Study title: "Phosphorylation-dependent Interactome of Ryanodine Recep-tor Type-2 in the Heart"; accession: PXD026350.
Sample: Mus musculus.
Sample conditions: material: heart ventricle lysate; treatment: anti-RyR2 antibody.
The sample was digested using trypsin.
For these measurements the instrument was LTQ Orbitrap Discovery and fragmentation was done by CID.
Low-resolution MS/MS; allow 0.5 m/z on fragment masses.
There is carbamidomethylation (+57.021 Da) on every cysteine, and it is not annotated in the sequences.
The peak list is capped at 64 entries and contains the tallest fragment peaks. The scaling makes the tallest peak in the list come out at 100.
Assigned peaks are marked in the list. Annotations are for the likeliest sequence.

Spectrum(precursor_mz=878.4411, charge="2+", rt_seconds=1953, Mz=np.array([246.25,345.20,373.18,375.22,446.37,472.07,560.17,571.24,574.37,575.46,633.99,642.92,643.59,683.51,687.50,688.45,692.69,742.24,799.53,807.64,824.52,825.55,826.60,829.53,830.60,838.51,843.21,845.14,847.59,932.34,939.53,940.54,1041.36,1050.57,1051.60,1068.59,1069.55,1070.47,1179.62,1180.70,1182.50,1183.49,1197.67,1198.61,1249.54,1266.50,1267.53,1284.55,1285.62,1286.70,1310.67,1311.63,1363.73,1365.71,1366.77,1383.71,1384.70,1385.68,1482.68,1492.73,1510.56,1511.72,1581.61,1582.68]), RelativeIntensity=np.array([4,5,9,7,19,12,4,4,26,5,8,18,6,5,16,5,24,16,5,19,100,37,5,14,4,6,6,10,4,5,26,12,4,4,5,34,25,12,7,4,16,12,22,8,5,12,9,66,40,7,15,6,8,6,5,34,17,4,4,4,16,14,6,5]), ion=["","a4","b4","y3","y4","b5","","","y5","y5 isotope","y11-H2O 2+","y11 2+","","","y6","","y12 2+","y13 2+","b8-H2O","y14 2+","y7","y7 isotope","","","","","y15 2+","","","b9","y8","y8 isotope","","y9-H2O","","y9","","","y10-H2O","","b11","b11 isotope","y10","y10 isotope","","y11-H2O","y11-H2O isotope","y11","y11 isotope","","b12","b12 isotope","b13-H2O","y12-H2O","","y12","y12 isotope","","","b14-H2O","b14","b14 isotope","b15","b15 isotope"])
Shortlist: {"AAMVVSEEDHLKAEAR": "99%"}
Mods: none | Theoretical neutral mass: 1754.8621 Da | Cleavages seen: 15 of 15 | From protein: Ryanodine receptor 2 (Ryr2, E9Q401) | Protein positions: 3329-3344 | Taxon: Mus musculus